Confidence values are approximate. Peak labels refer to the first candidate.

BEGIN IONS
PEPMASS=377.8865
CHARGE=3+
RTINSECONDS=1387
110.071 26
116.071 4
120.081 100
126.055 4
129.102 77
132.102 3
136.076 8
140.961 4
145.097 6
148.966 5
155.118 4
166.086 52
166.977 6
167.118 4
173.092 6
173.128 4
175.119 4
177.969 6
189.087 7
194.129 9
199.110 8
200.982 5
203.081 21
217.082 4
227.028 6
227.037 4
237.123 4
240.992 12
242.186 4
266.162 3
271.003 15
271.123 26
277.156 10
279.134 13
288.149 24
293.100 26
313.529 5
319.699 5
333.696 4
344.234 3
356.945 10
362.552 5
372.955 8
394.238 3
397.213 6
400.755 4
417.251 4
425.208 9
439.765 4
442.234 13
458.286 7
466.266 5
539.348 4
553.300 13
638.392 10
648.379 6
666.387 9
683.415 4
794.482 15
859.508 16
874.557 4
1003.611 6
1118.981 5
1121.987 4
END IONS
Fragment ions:
110.07 → imm. H
120.08 → imm. F
145.10 → int TA-CO
166.09 → y1+
173.09 → int TA
237.12 → y2+
242.19 → int KL
266.16 → int HK
271.12 → b2-NH3+
277.16 → b4++
288.15 → b2+
333.70 → b5++
397.21 → a3+
425.21 → b3+
466.27 → y4+
553.30 → b4+
638.39 → a5+
648.38 → b5-H2O+
666.39 → b5+
794.48 → b6+
Leading candidate: MRHKLKTAF (confidence 0.99)
Modified residues: none; Molecular formula: C51H86N16O11S; Calculated monoisotopic mass: 1130.6383 Da; Matched intensity: 47%; Backbone bonds with an ion: 7 of 8; Protein: FACT complex subunit SPT16 (SUPT16H, Q9Y5B9); Protein's organism: Homo sapiens; Measured neutral mass: 1130.638 Da; Residues whose order the peaks leave open: M1-R2

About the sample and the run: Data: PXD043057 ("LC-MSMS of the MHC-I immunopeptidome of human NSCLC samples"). Material from Homo sapiens was analysed. The sample: material: lung tumor tissue; clinical group: non-small cell lung carcinoma; extract: MHC class I immunoprecipitation (W6/32), eluted peptides. The peptides under study were measured in the absence of a protease digestion step. Acquisition was done on orbitrap.